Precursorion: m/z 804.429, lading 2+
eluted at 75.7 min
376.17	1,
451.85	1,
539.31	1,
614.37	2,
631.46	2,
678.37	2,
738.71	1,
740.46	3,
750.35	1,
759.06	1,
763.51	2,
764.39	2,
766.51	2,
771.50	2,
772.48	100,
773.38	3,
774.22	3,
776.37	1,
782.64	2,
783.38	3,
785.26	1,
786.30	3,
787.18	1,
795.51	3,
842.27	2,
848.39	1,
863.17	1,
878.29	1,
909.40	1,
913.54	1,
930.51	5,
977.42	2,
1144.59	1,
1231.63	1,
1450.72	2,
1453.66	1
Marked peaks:
y_8: 930.51
b_4: 678.37
y_5-NH3: 614.37
y_7-NH3: 842.27
p-H2O 2+: 795.51
Rank 1: (+229.16)-M(+15.99)SVDAVEIETLR - probable, 90%
Modifications: a TMT 6/10/11-plex tag on the N-terminus and oxidation on M1
Monoisotopic mass: 1606.8439 Da
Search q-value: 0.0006
From protein: General transcription factor II-I (GTF2I, P78347)
Residues: 102-113
Taxon: Homo sapiens
Measured neutral mass: 1606.843 Da
Residues the ladder does not order: M1-D4, A5-R12

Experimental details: The sample is from Homo sapiens. Sample conditions: fraction: 18. The digestion used trypsin. Recorded with CID fragmentation (instrument: Orbitrap Fusion Lumos). Fragment tolerance: 0.5 m/z.